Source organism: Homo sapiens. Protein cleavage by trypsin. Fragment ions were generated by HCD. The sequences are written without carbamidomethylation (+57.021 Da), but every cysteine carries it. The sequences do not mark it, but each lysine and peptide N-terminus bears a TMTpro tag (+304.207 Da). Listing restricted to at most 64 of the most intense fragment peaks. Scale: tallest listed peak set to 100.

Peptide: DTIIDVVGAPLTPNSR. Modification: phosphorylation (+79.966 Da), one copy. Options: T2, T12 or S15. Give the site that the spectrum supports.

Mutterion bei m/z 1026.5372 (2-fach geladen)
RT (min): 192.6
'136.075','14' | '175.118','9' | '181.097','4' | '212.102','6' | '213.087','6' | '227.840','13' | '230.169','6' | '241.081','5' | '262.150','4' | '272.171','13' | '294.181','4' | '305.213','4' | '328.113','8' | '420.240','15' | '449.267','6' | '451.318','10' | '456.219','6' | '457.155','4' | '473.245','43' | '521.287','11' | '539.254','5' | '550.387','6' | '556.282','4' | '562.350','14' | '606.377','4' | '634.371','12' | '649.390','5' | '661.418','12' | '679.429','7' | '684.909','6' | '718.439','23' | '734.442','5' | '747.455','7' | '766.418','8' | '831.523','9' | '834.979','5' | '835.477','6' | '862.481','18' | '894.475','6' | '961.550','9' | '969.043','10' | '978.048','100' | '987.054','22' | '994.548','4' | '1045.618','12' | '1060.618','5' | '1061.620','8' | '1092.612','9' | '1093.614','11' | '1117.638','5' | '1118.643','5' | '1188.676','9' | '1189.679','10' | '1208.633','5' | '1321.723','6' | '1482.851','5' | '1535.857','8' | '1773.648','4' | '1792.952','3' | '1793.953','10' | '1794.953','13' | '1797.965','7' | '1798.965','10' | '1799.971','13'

Looking at y(2) at 262.150 and y(4) at 473.245, the match is with T12, not with S15. T12 accounts for b(2) at 521.287, b(3) at 634.371 and b(5) at 862.481, which T2 cannot do. With the modification at T12, the peptide reads DTIIDVVGAPLT[+79.9663]PNSR.

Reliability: 0.99
Annotation:
y(1): 175.118
y(2): 262.150
intact tag: 305.213
b(1): 420.240
y(4)-NH3: 456.219
y(4): 473.245
b(2): 521.287
y(5)-H3PO4: 556.282
a(3): 606.377
b(3): 634.371
b(4): 747.455
y(7)-H3PO4: 766.418
b(5): 862.481
y(9)-H3PO4: 894.475
b(6): 961.550
b(7): 1060.618
y(11)-H3PO4: 1092.612
y(11)-H3PO4+i: 1093.614
b(8): 1117.638
b(8)+i: 1118.643
b(9): 1188.676
b(9)+i: 1189.679